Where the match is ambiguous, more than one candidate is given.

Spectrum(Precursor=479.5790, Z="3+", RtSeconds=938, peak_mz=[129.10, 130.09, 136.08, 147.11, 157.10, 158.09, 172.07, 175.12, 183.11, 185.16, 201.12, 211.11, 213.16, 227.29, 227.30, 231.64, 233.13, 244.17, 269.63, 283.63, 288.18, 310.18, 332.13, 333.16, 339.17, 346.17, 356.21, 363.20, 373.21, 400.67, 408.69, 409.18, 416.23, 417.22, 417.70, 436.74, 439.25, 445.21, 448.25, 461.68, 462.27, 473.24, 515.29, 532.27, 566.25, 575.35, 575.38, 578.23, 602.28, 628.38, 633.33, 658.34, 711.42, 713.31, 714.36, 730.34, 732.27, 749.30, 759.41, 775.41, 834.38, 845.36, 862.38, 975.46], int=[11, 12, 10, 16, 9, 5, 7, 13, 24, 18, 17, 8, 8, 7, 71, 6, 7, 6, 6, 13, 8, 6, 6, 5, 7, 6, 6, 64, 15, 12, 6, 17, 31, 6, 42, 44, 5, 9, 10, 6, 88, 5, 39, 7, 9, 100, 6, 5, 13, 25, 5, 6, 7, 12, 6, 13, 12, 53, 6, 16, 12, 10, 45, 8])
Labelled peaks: y1 = 175.12 | y3 = 363.20 | y4 = 462.27 | y4++ = 231.64 | y5 = 575.35 | y5++ = 288.18 | y12++ = 633.33 | b2 = 172.07 | b6 = 578.23 | b8 = 749.30 | b9 = 862.38 | b10 = 975.46 | y1-NH3 = 158.09 | y3-NH3 = 346.17 | b8-NH3 = 732.27 | b9-NH3 = 845.36 | a9 = 834.38
Interpretation: GNGPHDNGIIVSTR, confident
Modifications: none
Molecular formula: C59H97N21O21
Monoisotopic mass: 1435.7168 Da
Error: -1.1 ppm
Share of listed intensity explained: 41%
Bond coverage: 7 of 13
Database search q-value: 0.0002
Source protein: Plexin-B2 (PLXNB2, O15031)
Taxon: Homo sapiens
Neutral mass: 1435.715 Da

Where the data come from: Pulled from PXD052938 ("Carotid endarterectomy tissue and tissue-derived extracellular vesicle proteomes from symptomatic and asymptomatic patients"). Species of origin: Homo sapiens. enzyme=trypsin. Spectra were acquired by HCD fragmentation; the instrument was Orbitrap Exploris 480.